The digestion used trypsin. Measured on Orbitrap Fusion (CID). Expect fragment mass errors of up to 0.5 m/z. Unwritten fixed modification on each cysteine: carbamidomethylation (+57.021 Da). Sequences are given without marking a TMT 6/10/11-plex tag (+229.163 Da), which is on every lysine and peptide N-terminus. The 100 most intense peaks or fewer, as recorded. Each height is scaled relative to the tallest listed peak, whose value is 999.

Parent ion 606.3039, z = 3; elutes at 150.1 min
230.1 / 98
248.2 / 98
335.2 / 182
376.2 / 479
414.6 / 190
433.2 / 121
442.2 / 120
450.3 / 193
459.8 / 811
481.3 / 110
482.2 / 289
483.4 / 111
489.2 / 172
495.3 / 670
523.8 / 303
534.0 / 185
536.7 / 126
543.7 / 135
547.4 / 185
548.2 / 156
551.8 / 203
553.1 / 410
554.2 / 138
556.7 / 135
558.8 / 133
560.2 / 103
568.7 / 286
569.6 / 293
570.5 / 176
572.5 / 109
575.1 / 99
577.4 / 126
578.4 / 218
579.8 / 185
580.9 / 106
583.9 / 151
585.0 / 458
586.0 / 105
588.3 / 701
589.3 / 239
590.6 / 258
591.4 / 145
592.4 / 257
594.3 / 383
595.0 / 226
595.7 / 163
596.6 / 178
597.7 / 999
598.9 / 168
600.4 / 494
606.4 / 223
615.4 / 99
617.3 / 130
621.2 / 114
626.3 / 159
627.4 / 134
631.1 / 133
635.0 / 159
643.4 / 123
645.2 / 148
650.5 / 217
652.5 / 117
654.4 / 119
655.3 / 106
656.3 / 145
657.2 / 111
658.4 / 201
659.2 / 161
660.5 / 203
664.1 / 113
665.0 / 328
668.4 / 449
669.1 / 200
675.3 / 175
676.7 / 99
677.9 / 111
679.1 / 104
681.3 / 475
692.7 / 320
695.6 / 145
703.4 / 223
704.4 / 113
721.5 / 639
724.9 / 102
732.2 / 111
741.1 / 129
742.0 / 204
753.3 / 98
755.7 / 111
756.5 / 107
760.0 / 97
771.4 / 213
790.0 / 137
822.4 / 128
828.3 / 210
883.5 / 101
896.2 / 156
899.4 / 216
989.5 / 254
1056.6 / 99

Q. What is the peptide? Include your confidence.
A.
#1 ITDVIM(ox)AFQAM(ox)CR (0.99)

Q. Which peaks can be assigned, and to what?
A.
* 335.2 = y2
* 482.2 = y3
* 553.1 = y4
* 681.3 = y5
* 828.3 = y6
* 414.6 = y6²⁺
* 899.4 = y7
* 450.3 = y7²⁺
* 523.8 = y8²⁺
* 658.4 = b4
* 771.4 = b5
* 459.8 = b6²⁺
* 989.5 = b7
* 495.3 = b7²⁺
* 668.4 = b10²⁺
* 742.0 = b11²⁺
* 600.4 = precursor-H2O³⁺
* 554.2 = y4 isotope